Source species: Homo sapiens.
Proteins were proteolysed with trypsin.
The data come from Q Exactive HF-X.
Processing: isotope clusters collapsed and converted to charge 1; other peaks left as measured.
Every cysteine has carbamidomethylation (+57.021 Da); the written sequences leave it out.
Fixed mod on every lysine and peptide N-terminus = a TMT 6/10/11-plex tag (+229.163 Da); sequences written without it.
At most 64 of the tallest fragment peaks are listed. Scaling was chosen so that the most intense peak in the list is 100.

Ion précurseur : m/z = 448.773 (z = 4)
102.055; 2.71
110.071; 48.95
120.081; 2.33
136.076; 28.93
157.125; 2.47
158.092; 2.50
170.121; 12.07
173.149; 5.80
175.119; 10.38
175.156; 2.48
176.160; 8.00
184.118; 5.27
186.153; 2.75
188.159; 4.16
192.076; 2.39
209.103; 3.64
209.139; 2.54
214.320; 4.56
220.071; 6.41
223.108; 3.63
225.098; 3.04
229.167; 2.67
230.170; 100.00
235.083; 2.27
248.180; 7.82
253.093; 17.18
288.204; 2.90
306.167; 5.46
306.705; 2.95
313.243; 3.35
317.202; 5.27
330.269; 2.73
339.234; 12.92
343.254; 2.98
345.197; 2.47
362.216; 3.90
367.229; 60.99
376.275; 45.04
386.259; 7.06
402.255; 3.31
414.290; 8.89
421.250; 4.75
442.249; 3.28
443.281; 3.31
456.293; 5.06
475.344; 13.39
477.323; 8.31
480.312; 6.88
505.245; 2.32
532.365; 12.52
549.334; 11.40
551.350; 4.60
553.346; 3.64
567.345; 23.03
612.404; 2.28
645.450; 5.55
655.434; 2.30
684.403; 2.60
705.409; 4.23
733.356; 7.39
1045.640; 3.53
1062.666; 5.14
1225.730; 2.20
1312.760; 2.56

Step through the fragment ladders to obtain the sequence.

The precursor ion at m/z 448.773 carries charge 4+, so its neutral mass is 1791.063 Da.

The y series is read from the C-terminus and starts from water plus a proton (19.018):
y1 376.275: +357.257 = K(+229.16)
y2 477.323: +101.048 = T
y? 705.409: +228.086 = a gap that could be M + P, or N + N
y? 1062.666: +357.257 = K(+229.16)
y? 1225.730: +163.064 = Y
y? 1312.760: +87.030 = S
From the end of the y ladder to the whole peptide (MH+): 479.31 = a gap that could be H + L/I, after taking off the terminal +229.16

b ions: N-terminus first, starting mass one proton (1.007):
b1 367.229: +366.222 = H with the terminal +229.16
b2 480.312: +113.083 = L/I
b3 567.345: +87.033 = S

What the steps support is HLSYK[gap 228.086]TK; they leave the rest open. L is written for L/I.

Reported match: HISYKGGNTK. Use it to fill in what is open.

GGN accounts for the 228.086 gap (calc. 228.086).
The peptide's calculated mass is 1791.061 Da.

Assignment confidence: firm, 99%
Ions assigned: {"y1": 376.28, "y2": 477.32, "y5": 705.41, "y6": 1062.67, "y7": 1225.73, "y8": 1312.76, "b1": 367.23, "b1++": 184.12, "b2": 480.31, "b3": 567.35, "y6-NH3": 1045.64, "b3-H2O": 549.33, "a1": 339.23, "immonium H": 110.07, "immonium Y": 136.08, "tag ion": 230.17}